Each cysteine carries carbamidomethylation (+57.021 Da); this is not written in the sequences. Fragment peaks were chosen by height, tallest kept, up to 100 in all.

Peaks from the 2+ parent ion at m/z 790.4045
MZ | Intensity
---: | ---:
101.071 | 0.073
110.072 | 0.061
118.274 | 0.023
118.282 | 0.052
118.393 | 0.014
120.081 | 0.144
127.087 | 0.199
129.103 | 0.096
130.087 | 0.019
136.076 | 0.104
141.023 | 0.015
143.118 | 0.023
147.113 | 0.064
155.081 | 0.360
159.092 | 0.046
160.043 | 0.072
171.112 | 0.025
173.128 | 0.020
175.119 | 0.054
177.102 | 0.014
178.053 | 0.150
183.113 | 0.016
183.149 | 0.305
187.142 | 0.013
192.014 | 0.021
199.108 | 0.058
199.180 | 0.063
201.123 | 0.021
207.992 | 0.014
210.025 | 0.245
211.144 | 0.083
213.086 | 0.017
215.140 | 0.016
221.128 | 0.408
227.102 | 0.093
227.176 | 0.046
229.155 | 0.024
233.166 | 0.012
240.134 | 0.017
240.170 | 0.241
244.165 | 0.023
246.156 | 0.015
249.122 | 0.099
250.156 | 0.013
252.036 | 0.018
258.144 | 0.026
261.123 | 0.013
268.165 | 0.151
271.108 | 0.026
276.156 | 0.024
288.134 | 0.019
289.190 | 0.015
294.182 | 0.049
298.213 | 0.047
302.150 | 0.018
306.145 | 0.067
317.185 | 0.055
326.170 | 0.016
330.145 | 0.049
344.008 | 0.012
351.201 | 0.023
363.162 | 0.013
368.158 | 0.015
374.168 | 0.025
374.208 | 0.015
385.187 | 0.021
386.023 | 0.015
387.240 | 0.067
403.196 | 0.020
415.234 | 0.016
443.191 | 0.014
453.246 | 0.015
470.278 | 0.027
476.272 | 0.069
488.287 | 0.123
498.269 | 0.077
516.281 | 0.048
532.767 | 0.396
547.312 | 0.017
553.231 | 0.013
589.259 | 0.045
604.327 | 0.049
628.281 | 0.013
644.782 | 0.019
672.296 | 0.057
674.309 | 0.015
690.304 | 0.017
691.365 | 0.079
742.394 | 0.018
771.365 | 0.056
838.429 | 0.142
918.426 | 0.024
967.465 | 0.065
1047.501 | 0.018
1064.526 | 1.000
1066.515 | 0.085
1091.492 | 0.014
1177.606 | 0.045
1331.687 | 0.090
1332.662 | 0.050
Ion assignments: 120.081 (immonium F), 127.087 (GP-CO internal), 129.103 (y1-H2O), 130.087 (y1-NH3), 147.113 (y1), 155.081 (GP internal), 173.128 (TV-CO internal), 183.113 (TV-H2O internal), 183.149 (PI-CO internal), 199.108 (PE-CO internal), 201.123 (TV internal), 211.144 (PI internal), 221.128 (a2), 227.102 (PE internal), 249.122 (b2), 258.144 (y2-H2O), 268.165 (GPI internal), 276.156 (y2), 288.134 (b3-H2O), 302.150 (FGP internal), 306.145 (b3), 374.168 (PEF internal), 385.187 (b4-H2O), 403.196 (b4), 415.234 (FGPI internal), 476.272 (y4), 488.287 (a5), 498.269 (b5-H2O), 516.281 (b5), 532.767 (y10++), 547.312 (y5), 589.259 (PEFSGA internal), 604.327 (y6), 691.365 (y7), 838.429 (y8), 967.465 (y9), 1047.501 (y10-NH3), 1064.526 (y10), 1177.606 (y11), 1331.687 (y13)
Proposed peptide: TFGPIPEFSGATVEK
Reliability: 99%
Lower-ranked matches: none close
Modified residues: none
Precursor mass error: +0.9 ppm
Intensity explained: 66%
Bond coverage: 12 of 14
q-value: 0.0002
From protein: L-gulonate 3-dehydrogenase (CRYL1, A0ABI7YSW0)
Species: Felis catus
Stretches of unproven order: T1-F2, T12-V13

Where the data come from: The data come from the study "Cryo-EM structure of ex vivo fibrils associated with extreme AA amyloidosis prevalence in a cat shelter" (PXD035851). The sample derives from Felis catus. AA amyloid fibrils were extracted post-mortem from the kidney of a domestic short hair cat that died of renal failure in a shelter with high AA amyloidosis prevalence. The fibril extract was analysed by cryo-EM for structure and by LC-MS/MS to identify the fibril protein (serum amyloid A). There is a single proteomics run and no comparison groups. Sample details: strain: domestic short hair; material: kidney; health: AA amyloidosis with renal failure; setting: animal shelter. Proteolysis was carried out with trypsin. The fragmentation method was HCD, and the measurements were made on Q Exactive.